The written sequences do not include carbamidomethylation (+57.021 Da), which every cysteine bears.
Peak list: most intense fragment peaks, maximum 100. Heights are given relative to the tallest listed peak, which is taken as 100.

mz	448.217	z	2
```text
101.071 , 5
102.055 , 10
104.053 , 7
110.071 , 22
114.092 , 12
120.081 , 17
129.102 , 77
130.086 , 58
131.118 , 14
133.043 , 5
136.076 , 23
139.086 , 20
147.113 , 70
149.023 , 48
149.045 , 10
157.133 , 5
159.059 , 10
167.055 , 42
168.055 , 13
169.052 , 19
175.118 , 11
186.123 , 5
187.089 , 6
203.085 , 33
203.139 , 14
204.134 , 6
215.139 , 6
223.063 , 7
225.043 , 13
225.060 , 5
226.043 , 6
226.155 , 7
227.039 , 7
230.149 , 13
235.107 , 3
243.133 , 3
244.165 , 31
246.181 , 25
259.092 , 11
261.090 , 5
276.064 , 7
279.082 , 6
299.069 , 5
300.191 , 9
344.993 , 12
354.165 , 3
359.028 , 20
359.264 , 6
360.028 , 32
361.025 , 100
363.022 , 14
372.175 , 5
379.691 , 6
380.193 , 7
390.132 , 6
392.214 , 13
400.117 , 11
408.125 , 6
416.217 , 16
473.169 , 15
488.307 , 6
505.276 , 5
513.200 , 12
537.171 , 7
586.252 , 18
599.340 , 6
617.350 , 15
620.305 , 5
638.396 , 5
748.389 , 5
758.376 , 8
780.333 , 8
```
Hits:
#1 M[+15.9949]MEEIVK (prob. 95%)
Modified residues: oxidation on M1
Theoretical neutral mass: 894.4191 Da
Explained intensity: 32%
Protein: Fibrinogen gamma chain (FGG, F6W2Y1)
Protein positions: 115-121
Taxon: Equus caballus
Measured neutral mass: 894.419 Da
Order taken from the database: none
Fragment assignments: 129.102: y1-H2O, 147.113: y1, 130.086: y1-NH3, 246.181: y2, 586.252: b5-CH4SO, 416.217: p-CH4SO++, 473.169: b4-CH4SO, 617.350: y5, 102.055: E immonium, 104.053: M immonium, 537.171: b4, 359.264: y3, 279.082: b2, 599.340: y5-H2O, 408.125: b3, 488.307: y4, 748.389: y6

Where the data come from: Sample origin: Equus caballus. The sample: material: synovial fluid; extract: ProteoMiner depleted. Enzyme used for proteolysis: trypsin. Measured on Q Exactive.